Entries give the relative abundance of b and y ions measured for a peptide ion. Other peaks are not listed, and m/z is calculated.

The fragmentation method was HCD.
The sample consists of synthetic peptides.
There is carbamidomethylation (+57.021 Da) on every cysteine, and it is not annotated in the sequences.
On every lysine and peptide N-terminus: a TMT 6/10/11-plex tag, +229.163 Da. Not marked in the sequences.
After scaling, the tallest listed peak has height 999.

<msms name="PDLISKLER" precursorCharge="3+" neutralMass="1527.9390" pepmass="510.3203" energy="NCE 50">
<m_z>175.119 304.162 417.246 431.271 442.250 544.355 555.334 556.858 668.418 755.450 774.503 861.536 974.620 1087.704 1202.731</m_z>
<rel>679 70 60 10 999 40 300 20 90 50 20 50 30 20 30</rel>
<label>"y1" "y2" "y3" "y5(2+)" "b2" "y7(2+)" "b3" "b6(2+)" "b4" "b5" "y4" "y5" "y6" "y7" "y8"</label>
</msms>

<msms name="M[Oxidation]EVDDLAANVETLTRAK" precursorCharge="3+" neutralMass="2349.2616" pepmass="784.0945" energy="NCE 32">
<m_z>376.276 377.206 447.313 459.800 506.248 605.317 630.877 666.396 701.914 720.344 758.456 815.970 835.370 873.483 923.018 987.539 1047.636</m_z>
<rel>333 83 166 583 83 83 83 166 166 83 999 500 250 250 250 250 83</rel>
<label>"y1" "b1" "y2" "y6(2+)" "b2" "b3" "y9(2+)" "y10(2+)" "y11(2+)" "b4" "y12(2+)" "y13(2+)" "b5" "y14(2+)" "y15(2+)" "y16(2+)" "y7"</label>
</msms>

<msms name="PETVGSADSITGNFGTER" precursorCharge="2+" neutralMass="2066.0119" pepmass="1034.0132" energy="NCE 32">
<m_z>175.119 304.162 456.266 462.231 557.313 609.299 656.382 713.403 780.363 800.435 871.472 881.411 986.499 994.495 1073.531 1081.527 1186.615 1196.554 1267.591 1287.663 1354.623 1411.645 1510.713 1611.761</m_z>
<rel>410 50 549 100 450 100 509 180 110 190 100 130 889 110 150 999 150 130 90 70 80 300 70 60</rel>
<label>"y1" "y2" "b2" "y4" "b3" "y5" "b4" "b5" "y7" "b6" "b7" "y8" "b8" "y9" "b9" "y10" "b10" "y11" "y12" "b11" "y13" "y14" "y15" "y16"</label>
</msms>